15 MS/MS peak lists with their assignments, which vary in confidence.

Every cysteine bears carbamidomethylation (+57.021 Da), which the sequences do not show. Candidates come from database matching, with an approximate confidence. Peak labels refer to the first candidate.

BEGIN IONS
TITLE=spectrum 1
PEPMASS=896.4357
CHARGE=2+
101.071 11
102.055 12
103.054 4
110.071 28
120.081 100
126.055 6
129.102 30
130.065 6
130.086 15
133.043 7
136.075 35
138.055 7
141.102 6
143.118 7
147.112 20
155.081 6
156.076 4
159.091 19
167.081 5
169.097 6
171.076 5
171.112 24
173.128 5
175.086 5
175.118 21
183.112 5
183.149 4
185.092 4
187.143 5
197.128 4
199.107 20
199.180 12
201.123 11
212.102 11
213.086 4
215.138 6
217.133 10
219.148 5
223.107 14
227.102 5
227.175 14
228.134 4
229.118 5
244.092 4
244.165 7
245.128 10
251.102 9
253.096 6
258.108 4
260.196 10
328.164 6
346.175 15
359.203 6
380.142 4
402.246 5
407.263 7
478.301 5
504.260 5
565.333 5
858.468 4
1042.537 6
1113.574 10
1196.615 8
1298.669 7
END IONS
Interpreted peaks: 147.112 [y1 +K], 260.196 [y2 +L], 407.263 [y3 +F], 478.301 [y4 +A], 565.333 [y5 +S], 1042.537 [y10], 1113.574 [y11 +A], 199.107 [b2 +TP], 346.175 [b3 +F], 129.102 [y1-H2O], 130.086 [y1-NH3], 1196.615 [y12-CH4SO], 328.164 [b3-H2O], 171.112 [a2], 120.081 [immonium F], 159.091 [immonium W]
Candidate peptides:
#1 TPFWM[+15.9949]ASTTSTSAFLK, 0.98
Monoisotopic mass: 1790.8549 Da; Precursor error: +1.1 ppm; Share of listed intensity explained: 44%; From protein: Alpha-1B-glycoprotein (A1bg, Q9EPH1)

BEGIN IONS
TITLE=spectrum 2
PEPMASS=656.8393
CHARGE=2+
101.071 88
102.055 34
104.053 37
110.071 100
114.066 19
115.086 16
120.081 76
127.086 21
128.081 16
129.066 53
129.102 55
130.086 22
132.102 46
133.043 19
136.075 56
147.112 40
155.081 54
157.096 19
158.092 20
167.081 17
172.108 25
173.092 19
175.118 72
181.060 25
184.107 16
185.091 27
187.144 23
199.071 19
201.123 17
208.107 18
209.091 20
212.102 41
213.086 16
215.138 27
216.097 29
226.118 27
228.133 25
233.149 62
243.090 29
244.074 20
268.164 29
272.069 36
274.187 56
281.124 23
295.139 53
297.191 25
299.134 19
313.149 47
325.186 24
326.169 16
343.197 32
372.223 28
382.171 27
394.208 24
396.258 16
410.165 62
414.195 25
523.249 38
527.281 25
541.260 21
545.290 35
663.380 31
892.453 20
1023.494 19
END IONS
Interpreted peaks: no assignments
Candidate peptides: unassigned

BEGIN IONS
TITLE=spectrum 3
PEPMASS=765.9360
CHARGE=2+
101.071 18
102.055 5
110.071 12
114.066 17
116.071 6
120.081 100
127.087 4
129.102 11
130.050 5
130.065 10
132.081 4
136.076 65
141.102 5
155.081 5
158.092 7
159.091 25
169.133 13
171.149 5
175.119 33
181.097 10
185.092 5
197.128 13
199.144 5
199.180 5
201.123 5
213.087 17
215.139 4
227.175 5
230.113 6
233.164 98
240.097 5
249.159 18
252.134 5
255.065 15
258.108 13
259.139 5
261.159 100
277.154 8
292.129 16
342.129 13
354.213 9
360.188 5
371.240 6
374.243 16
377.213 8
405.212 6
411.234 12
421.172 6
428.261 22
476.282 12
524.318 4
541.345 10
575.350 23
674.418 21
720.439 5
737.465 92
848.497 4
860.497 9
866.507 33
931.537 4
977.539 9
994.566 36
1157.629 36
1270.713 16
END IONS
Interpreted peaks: no assignments
Candidate peptides: no peptide assigned

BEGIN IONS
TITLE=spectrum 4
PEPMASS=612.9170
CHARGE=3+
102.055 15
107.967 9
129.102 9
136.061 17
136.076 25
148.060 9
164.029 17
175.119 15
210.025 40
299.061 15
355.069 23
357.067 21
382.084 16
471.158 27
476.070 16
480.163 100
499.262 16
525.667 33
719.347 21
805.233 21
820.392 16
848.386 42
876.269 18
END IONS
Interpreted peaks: no assignments
Candidate peptides: not identified

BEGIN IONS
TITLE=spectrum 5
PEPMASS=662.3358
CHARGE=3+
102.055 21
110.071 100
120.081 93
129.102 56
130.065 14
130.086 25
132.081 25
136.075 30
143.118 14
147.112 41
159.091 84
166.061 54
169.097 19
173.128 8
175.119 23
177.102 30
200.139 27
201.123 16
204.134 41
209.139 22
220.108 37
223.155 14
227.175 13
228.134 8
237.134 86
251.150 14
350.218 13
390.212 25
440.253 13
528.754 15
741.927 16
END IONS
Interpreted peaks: no assignments
Candidate peptides: unknown

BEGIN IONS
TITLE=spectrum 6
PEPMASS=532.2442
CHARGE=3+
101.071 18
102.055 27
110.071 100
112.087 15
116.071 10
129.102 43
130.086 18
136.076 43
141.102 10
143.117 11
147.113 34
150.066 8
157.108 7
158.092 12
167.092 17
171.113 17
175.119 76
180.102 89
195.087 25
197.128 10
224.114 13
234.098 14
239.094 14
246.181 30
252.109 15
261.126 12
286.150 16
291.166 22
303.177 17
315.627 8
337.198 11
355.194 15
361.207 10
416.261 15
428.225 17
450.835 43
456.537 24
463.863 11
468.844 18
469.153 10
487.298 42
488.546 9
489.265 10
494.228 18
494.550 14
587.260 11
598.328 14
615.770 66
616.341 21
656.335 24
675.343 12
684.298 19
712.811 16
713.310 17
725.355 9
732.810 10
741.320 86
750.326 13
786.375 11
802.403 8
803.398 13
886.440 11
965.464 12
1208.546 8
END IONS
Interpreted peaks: no assignments
Candidate peptides: unidentified

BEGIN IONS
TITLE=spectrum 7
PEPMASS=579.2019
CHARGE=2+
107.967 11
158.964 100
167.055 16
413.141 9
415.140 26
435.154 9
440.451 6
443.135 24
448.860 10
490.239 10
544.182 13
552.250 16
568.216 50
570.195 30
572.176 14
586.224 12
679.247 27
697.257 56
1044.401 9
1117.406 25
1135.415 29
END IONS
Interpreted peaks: no assignments
Candidate peptides: no peptide assigned

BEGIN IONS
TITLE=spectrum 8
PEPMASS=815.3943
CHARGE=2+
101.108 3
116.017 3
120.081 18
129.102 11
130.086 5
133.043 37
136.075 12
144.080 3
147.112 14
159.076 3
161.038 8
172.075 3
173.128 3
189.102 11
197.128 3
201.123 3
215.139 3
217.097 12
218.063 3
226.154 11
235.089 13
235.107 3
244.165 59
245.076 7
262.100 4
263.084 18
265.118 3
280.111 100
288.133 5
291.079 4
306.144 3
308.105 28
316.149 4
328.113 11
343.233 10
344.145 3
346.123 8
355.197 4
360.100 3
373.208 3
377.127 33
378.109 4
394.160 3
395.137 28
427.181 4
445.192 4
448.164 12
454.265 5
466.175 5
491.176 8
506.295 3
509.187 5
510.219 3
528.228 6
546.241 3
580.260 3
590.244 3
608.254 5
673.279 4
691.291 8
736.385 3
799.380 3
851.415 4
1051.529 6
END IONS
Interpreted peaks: no assignments
Candidate peptides: unknown

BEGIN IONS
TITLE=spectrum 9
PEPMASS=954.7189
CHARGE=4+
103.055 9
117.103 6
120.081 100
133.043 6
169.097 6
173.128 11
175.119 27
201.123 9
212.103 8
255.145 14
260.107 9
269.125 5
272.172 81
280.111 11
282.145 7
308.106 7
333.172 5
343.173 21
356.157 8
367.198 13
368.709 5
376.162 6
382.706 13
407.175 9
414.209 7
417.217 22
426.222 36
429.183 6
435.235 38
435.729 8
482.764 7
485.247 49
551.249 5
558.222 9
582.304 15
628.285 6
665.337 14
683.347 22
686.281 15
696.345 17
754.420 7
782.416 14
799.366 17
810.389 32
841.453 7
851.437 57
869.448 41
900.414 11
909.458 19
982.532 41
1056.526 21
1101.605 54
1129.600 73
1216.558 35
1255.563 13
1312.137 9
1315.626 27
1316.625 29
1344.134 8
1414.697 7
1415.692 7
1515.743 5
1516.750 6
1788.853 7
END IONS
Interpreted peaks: no assignments
Candidate peptides: none found

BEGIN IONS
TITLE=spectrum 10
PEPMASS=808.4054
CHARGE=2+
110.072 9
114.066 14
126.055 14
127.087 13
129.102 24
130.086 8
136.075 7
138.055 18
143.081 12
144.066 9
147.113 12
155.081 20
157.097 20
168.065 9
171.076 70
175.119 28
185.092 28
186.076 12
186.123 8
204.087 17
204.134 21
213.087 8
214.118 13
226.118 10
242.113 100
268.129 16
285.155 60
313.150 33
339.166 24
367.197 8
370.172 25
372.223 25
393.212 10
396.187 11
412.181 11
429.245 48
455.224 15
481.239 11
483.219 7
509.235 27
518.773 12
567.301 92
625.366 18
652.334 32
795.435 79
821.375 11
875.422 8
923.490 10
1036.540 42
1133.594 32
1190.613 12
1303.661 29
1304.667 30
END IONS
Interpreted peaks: no assignments
Candidate peptides: no confident match

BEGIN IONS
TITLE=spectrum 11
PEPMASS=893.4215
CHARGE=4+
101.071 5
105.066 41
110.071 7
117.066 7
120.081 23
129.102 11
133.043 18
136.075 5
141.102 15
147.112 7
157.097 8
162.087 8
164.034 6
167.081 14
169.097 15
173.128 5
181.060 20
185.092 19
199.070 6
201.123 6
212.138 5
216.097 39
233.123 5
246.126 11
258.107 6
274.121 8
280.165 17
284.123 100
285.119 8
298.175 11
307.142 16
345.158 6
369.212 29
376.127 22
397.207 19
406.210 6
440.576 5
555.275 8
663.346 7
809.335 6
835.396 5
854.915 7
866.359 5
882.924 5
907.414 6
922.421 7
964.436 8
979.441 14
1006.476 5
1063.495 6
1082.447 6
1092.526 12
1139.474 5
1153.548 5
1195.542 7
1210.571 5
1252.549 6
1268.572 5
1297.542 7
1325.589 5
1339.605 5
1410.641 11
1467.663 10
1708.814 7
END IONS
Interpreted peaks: no assignments
Candidate peptides: no reliable match

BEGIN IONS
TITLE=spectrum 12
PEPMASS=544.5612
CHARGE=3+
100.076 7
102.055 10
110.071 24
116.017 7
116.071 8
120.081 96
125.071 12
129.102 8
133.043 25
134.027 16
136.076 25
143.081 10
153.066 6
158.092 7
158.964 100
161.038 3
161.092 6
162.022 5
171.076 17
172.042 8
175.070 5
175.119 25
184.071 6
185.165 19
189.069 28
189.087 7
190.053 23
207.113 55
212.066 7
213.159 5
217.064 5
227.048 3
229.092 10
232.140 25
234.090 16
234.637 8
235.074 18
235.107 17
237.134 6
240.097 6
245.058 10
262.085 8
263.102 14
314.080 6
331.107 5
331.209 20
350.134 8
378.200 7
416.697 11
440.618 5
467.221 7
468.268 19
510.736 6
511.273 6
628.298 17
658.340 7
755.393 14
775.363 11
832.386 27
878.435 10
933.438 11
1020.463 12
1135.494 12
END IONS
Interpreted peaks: no assignments
Candidate peptides: none found

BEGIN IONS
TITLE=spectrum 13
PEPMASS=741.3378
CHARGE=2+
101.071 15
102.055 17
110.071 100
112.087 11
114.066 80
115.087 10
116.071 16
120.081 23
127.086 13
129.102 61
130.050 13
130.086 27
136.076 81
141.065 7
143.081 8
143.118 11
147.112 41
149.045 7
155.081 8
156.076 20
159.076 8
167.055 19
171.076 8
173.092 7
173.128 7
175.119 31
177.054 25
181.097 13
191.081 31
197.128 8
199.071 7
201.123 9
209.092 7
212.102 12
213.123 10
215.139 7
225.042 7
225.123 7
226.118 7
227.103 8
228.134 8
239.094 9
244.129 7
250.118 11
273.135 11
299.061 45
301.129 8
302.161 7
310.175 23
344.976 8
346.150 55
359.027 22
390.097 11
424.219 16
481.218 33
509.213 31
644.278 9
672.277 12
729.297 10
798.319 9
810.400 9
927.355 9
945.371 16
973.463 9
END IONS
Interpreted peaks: 147.112 [y1 +K], 310.175 [y2 +Y], 424.219 [y3 +N], 810.400 [y7], 973.463 [y8 +Y], 209.092 [b2 +[-17.0265]-QP], 346.150 [b3 +H], 509.213 [b4 +Y], 672.277 [b5 +Y], 729.297 [b6 +G], 945.371 [b8 +SE], 129.102 [y1-H2O], 130.086 [y1-NH3], 191.081 [b2-H2O], 798.319 [b7-H2O], 927.355 [b8-H2O], 181.097 [a2], 481.218 [a4], 644.278 [a5], 228.134 [IN internal], 273.135 [HY-CO internal], 301.129 [HY internal], 101.071 [immonium Q], 102.055 [immonium E], 110.071 [immonium H], 136.076 [immonium Y]
Candidate peptides:
#1 [-17.0265]-QPHYYGSEINYK, 0.99
Monoisotopic mass: 1480.6623 Da; Precursor error: -0.8 ppm; Share of listed intensity explained: 55%; From protein: Urokinase-type plasminogen activator (Plau, P29598)

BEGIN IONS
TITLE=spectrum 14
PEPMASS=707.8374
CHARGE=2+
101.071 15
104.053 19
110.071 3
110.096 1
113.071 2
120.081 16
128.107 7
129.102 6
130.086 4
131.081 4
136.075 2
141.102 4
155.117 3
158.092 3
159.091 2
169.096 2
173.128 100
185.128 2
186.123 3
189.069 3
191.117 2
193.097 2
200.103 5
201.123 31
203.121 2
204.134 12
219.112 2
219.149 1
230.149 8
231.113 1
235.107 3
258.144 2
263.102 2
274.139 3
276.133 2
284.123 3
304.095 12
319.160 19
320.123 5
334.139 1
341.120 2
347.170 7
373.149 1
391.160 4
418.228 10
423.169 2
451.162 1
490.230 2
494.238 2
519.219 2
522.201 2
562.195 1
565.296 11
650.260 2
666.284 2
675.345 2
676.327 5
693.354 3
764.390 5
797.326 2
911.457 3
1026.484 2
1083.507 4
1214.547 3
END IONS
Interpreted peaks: no assignments
Candidate peptides: no reliable match

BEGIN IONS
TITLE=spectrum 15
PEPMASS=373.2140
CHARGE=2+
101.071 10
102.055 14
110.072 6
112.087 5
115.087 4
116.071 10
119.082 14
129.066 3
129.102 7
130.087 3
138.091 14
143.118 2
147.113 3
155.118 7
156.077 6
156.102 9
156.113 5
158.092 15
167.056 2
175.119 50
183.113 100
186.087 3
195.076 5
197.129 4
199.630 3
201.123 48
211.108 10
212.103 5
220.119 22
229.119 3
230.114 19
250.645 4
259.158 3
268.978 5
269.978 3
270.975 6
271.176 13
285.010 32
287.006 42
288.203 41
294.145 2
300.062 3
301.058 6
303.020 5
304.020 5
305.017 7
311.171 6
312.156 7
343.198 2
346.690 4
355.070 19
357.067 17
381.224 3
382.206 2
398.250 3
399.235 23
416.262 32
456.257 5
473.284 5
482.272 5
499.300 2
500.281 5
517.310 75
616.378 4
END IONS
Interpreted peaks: 175.119 [y1 +R], 288.203 [y2 +L], 416.262 [y4 +GA], 517.310 [y5 +T], 259.158 [y5++], 616.378 [y6 +V], 229.119 [b2 +EV], 158.092 [y1-NH3], 271.176 [y2-NH3], 398.250 [y4-H2O], 399.235 [y4-NH3], 499.300 [y5-H2O], 500.281 [y5-NH3], 250.645 [y5-NH3++], 211.108 [b2-H2O], 312.156 [b3-H2O], 102.055 [a1], 201.123 [a2], 101.071 [GA-CO internal], 129.066 [GA internal], 212.103 [TGA-H2O internal], 230.114 [TGA internal], 343.198 [TGAL internal], 112.087 [immonium R-NH3]
Candidate peptides:
#1 EVTGALR, 0.80

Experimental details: Source organism: Rattus norvegicus. The study defines the protein composition of scent marks deposited by female rats and compares it with voided urine and clitoral gland extracts to identify the tissue origin of scent proteins. Samples come from Brown Norway and Wistar Han laboratory females and from wild-caught females, and were analysed by label-free quantitative proteomics. Protease: trypsin.